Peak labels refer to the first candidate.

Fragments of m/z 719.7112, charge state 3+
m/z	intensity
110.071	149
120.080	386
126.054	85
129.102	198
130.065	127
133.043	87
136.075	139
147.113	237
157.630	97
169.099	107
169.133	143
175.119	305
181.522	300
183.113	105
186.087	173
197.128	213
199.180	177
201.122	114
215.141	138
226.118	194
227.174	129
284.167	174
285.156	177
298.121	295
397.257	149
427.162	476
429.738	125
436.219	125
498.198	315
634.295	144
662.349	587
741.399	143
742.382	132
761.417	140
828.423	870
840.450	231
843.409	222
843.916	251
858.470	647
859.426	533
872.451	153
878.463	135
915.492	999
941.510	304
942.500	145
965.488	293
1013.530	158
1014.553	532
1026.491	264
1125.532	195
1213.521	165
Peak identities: {"y(1)": 175.119, "y(6)": 662.349, "y(7)": 761.417, "y(8)": 858.470, "y(8)^2+": 429.738, "y(9)": 915.492, "y(10)": 1014.553, "b(2)": 186.087, "b(3)": 285.156, "b(11)-H2O": 1026.491}
Peptide call: QGVLATGNESSVVGPVSAETVR
Certainty: very likely
Modifications: none; Error: +2.1 ppm; Bond coverage: 8 of 21; Residues whose order the peaks leave open: Q1-G2, L4-V12, S17-V21

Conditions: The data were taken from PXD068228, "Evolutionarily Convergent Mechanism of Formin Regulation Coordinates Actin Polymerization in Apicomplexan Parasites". The sample derives from Toxoplasma gondii ME49. Protein digestion was performed with trypsin. Measurements were performed with Orbitrap Eclipse as the instrument.